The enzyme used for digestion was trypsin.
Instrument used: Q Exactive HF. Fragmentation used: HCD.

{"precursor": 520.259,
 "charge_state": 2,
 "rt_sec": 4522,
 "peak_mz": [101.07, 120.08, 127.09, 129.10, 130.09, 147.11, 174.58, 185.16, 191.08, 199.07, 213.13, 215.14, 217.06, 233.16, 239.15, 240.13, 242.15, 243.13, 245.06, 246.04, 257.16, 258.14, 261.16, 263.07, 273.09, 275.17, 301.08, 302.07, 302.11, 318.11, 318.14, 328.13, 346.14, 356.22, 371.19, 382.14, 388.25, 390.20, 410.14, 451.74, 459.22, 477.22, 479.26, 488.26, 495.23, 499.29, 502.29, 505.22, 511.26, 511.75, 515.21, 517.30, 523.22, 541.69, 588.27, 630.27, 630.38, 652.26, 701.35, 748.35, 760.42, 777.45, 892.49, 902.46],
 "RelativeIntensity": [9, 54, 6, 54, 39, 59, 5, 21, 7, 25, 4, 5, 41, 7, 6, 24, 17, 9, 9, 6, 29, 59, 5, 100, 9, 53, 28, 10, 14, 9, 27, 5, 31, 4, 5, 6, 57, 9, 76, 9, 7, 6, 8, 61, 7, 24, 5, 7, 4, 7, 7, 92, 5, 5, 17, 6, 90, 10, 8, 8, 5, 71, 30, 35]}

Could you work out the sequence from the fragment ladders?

The precursor at m/z 520.259, charge 2+, has a neutral mass of 1038.503 Da.

y ladder as read from the C-terminus, with water plus a proton (19.018) as the base:
y1 147.11: +128.09 = K
y2 275.17: +128.06 = Q
y3 388.25: +113.08 = L/I
y4 517.30: +129.05 = E
y5 630.38: +113.08 = L/I
y6 777.45: +147.07 = F
Remainder from the last y ion to MH+: 262.06 = a gap consistent with D + M(+15.99)

In the b series, reading runs from the N-terminus and begins at a proton (1.007):
b2 263.07: +262.06 = a gap consistent with D + M(+15.99), or M + M
b3 410.14: +147.07 = F
b4 523.22: +113.08 = L/I
b5 652.26: +129.04 = E
Between the last b ion and the whole peptide (MH+ - H2O): 369.24 = residues left unassigned

Reading, N- to C-terminus: [262.06 Da]FLELQK (unresolved stretches are given as masses). Any L could be I.

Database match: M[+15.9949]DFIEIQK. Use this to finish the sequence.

M[+15.9949]D accounts for the 262.06 gap (calc. 262.062).
Whole peptide: calculated 1038.506 Da, measured 1038.503.

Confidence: 99%
Matched peaks:
101.07	imm(Q)
120.08	imm(F)
129.10	y1-H2O
130.09	y1-NH3
147.11	y1
199.07	b2-CH4SO
215.14	int IE-CO
233.16	int FI-CO
242.15	int IQ
243.13	int IE
245.06	b2-H2O
257.16	y2-H2O
258.14	y2-NH3
261.16	int FI
263.07	b2
275.17	y2
346.14	b3-CH4SO
356.22	int IEI
371.19	int EIQ
382.14	a3
388.25	y3
390.20	int FIE
410.14	b3
488.26	precursor-CH4SO 2+
495.23	a4
499.29	y4-H2O
511.26	precursor-H2O 2+
511.75	precursor-NH3 2+
517.30	y4
523.22	b4
588.27	b5-CH4SO
630.38	y5
652.26	b5
701.35	b6-CH4SO
760.42	y6-NH3
777.45	y6